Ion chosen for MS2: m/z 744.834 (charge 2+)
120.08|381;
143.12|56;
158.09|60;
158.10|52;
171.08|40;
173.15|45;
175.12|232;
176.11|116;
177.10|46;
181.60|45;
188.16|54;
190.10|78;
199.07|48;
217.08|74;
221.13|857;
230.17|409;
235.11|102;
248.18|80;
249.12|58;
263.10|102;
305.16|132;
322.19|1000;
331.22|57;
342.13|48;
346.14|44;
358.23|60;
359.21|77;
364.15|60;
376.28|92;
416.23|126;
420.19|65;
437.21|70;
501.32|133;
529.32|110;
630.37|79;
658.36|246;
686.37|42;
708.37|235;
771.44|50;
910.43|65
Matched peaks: 175.12 is y_1 +R; 910.43 is b_8; 158.09 is y_1-NH3
Peptide: [+42.0106]-NQASRHSSEAGM[+15.9949]R, low; or [+229.1629]-QTGSMDSDDFR as its M+1 isotope, very low
Neutral mass: 1487.653 Da

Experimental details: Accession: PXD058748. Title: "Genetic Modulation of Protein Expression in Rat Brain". Source organism: Rattus norvegicus. Sample conditions: material: whole brain. The proteins underwent trypsin digestion. Instrument and fragmentation method: Orbitrap Fusion, HCD.